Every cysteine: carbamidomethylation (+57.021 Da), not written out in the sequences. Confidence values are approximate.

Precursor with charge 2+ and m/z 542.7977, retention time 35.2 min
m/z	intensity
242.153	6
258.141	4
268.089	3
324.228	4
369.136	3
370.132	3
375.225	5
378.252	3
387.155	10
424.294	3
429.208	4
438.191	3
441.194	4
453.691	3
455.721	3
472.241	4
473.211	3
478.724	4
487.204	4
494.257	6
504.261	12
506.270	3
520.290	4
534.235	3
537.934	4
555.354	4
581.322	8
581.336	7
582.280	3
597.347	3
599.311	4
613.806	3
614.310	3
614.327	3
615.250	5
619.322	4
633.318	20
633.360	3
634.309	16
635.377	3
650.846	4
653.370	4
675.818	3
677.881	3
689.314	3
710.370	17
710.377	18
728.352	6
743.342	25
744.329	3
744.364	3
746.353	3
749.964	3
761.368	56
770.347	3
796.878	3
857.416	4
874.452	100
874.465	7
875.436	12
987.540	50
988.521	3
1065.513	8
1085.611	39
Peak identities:
ion	m/z
y3	375.225
y4	504.261
y5	633.318
y6	761.368
y7	874.452
y8	987.540
b3	324.228
b5	581.336
b6	710.370
y2-H2O	258.141
y6-NH3	744.329
y7-NH3	857.416
y7-NH3^2	429.208
internal EEVE	487.204
Putative peptide: PIIQEEVEK
ID confidence: near certain
Mods: none
Molecular formula: C48H81N11O17
Calculated mass: 1083.5812 Da
Precursor error: -0.3 ppm
Backbone bonds with an ion: 6 of 8
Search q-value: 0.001
Precursor neutral mass: 1083.581 Da
Peptide ends: one end was not made by the enzyme
Order not fixed by the main ion series: V7-K9

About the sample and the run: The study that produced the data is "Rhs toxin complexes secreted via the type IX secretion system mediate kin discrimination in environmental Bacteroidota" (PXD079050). The specimen is from Chryseobacterium nematophagum. Proteins were digested with trypsin. Data were collected on timsTOF HT.